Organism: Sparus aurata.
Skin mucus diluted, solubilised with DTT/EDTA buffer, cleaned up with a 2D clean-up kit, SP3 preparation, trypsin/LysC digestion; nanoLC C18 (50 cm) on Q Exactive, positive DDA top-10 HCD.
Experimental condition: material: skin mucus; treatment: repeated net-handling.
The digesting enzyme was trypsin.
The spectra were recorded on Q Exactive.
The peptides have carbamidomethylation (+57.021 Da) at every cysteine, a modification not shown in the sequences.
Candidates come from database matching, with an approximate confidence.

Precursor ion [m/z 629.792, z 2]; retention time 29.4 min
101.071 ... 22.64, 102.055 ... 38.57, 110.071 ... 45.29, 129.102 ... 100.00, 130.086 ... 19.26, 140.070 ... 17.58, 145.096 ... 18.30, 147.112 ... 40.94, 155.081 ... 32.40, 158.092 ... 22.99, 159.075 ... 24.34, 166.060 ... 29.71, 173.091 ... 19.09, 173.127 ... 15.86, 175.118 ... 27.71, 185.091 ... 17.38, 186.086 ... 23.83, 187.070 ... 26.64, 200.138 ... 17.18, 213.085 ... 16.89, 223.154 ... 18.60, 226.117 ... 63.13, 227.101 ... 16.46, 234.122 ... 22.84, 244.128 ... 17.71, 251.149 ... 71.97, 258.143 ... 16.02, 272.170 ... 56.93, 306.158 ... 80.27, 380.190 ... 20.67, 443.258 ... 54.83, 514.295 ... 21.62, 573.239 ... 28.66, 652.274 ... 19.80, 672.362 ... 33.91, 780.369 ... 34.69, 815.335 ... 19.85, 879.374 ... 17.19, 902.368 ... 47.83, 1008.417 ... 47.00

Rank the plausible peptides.
ATALSYSSDTDK
Probability: 99%

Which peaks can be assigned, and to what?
{"y1-H2O": 129.102, "y1-NH3": 130.086, "a2": 145.096, "y1": 147.112, "b2-H2O": 155.081, "b2": 173.091, "b3-H2O": 226.117, "b3": 244.128, "y6": 652.274, "y7": 815.335, "y8": 902.368}